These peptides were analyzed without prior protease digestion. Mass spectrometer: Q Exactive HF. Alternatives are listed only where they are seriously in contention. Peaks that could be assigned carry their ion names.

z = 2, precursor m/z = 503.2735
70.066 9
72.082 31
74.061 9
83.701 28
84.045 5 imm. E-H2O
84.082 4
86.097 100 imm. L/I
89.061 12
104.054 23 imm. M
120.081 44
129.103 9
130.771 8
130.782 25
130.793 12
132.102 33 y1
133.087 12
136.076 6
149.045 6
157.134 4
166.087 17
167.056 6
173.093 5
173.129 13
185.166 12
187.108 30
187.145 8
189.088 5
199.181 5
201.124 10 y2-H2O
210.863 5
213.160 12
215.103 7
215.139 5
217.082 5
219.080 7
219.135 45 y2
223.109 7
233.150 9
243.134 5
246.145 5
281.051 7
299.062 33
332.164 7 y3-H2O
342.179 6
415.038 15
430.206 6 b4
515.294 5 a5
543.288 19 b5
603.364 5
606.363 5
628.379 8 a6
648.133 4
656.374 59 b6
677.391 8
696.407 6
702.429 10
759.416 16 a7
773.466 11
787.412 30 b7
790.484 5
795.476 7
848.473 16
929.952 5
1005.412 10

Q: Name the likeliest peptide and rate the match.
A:
  GRSEILMSL: 99%

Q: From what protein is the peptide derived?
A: HEAT repeat-containing protein 5B (HEATR5B, Q9P2D3), residues 152 to 160.